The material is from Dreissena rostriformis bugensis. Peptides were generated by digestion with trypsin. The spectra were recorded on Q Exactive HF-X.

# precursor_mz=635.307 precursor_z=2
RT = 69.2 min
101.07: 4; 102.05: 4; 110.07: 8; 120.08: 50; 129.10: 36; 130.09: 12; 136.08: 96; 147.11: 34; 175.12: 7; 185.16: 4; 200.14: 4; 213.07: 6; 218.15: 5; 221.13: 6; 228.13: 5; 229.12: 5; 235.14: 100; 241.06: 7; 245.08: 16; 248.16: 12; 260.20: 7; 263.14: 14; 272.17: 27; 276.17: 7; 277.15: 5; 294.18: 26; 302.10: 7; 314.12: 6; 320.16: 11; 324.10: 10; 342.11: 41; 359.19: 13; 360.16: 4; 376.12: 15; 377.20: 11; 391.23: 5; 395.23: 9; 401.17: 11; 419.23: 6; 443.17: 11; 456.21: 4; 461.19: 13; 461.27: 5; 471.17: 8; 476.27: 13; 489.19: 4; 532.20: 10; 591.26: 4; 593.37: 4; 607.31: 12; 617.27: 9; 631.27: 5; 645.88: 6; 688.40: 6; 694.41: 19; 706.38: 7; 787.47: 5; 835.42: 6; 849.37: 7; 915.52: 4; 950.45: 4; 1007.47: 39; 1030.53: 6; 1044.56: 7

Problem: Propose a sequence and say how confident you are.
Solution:
1) YVGDEVMVETK [confident]

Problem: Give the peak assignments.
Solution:
* 147.11 = y1
* 248.16 = y2
* 377.20 = y3
* 476.27 = y4
* 607.31 = y5
* 706.38 = y6
* 835.42 = y7
* 950.45 = y8
* 1007.47 = y9
* 263.14 = b2
* 320.16 = b3
* 129.10 = y1-18
* 130.09 = y1-17
* 359.19 = y3-18
* 235.14 = a2
* 229.12 = internal EV
* 245.08 = internal DE
* 302.10 = internal GDE
* 360.16 = internal EVM
* 401.17 = internal VGDE
* 102.05 = immonium E
* 136.08 = immonium Y

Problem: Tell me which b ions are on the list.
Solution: b2 and b3.

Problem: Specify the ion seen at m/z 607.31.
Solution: The signal at m/z 607.31 is annotated y5: the last 5 residues (MVETK), charge 1+.